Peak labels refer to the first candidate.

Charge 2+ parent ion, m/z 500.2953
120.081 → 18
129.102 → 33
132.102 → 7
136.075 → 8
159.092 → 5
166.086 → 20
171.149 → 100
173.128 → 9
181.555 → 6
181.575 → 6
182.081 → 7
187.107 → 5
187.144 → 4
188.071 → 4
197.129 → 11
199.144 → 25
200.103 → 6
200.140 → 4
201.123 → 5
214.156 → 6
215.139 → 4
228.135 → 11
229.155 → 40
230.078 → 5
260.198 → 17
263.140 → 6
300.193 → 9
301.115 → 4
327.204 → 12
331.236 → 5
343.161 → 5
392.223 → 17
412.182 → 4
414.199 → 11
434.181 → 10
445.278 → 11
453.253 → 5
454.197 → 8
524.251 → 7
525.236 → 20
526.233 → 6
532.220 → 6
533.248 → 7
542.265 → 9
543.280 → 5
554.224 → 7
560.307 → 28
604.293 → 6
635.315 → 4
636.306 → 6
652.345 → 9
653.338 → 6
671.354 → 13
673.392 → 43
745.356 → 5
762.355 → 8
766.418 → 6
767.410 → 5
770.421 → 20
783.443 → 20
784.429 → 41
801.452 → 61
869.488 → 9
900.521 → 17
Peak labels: 132.102 (y1 +L); 260.198 (y2 +K); 331.236 (y3 +A); 445.278 (y4 +N); 560.307 (y5 +D); 673.392 (y6 +I); 801.452 (y7 +Q); 900.521 (y8 +V); 199.144 (b2 +VV); 327.204 (b3 +Q); 543.280 (y5-17); 783.443 (y7-18); 784.429 (y7-17); 392.223 (y7-18^2+); 171.149 (a2); 200.140 (int(AK)); 228.135 (int(VQ)); 230.078 (int(DN)); 301.115 (int(DNA)); 343.161 (int(IDN)); 414.199 (int(IDNA))
Proposed peptides:
#1 VVQIDNAKL (confidence 0.99)
Formula: C44H78N12O14
Mass error: +0.0 ppm
Explained intensity: 53%
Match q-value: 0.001
Order not fixed by the main ion series: none

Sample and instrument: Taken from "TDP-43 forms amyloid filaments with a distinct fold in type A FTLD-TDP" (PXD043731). The origin of the sample is Homo sapiens. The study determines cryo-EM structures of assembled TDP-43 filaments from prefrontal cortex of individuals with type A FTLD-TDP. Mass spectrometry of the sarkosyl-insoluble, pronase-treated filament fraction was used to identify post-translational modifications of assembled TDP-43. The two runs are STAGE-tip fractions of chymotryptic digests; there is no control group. Enzymatic digestion was performed using chymotrypsin. Instrument used: Orbitrap Eclipse. Fragmentation used: HCD.